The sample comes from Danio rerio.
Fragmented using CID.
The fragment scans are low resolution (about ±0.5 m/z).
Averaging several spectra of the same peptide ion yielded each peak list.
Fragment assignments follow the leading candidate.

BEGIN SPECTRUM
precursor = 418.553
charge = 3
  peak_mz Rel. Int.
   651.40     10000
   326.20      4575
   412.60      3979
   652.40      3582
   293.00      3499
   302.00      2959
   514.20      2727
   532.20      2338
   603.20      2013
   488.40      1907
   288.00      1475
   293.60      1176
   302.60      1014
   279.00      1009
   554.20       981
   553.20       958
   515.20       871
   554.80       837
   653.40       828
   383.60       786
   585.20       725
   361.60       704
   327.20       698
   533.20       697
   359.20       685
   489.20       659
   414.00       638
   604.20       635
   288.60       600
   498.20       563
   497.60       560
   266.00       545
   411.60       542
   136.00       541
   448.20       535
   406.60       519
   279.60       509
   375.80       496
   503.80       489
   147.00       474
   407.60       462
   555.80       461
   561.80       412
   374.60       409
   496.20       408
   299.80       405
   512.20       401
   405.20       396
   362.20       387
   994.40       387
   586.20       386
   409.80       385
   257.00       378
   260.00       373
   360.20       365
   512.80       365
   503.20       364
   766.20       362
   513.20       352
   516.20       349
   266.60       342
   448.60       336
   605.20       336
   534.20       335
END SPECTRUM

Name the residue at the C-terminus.
Lysine, K.

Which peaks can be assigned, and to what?
imm(Y): 136.00
y1: 147.00
b5++: 266.60
b6-H2O++: 293.00
b6++: 302.00
y5++: 326.20
y3: 359.20
b7++: 383.60
y7++: 405.20
parent-H2O+++: 412.60
b8++: 448.20
y4: 488.40
y4 isotope: 489.20
y9++: 512.20
b5-H2O: 514.20
b5-H2O isotope: 515.20
b5: 532.20
b5 isotope: 533.20
y10-NH3++ or y10-H2O++: 553.20
b10++: 554.20
y10++: 561.80
b6-H2O: 585.20
b6: 603.20
b6 isotope: 604.20
y5: 651.40
y5 isotope: 652.40
b9: 994.40

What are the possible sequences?
MVVDSAYEVIK
Est. probability: 99%

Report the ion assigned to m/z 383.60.
m/z 383.60 represents b7++, namely the first 7 residues (MVVDSAY), charge 2+.